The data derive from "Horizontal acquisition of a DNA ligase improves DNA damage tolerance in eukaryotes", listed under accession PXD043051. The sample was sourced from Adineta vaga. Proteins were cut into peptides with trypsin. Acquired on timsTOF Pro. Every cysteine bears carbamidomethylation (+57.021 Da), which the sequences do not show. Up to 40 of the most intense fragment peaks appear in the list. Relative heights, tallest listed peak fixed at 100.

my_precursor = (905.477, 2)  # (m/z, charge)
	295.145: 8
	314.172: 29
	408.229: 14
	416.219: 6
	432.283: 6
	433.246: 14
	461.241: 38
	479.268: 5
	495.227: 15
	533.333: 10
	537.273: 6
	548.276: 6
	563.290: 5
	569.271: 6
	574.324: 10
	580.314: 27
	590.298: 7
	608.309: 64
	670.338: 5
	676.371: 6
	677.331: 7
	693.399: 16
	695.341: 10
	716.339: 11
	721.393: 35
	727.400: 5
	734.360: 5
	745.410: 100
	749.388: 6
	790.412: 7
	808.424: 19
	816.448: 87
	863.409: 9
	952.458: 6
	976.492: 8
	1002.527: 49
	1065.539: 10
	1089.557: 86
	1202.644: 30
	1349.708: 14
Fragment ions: y4 at 432.283; y5 at 533.333; y7 at 745.410; y8 at 816.448; y9 at 1002.527; b3 at 314.172; b7 at 808.424; b9 at 1065.539; y7-H2O at 727.400; b7-H2O at 790.412; b8-H2O at 976.492
Rank 1: AEIYFIAWAPDTATIK (prob. 70%); else AEIFYIAWAPDTATIK (prob. 15%)
Precursor neutral mass: 1808.939 Da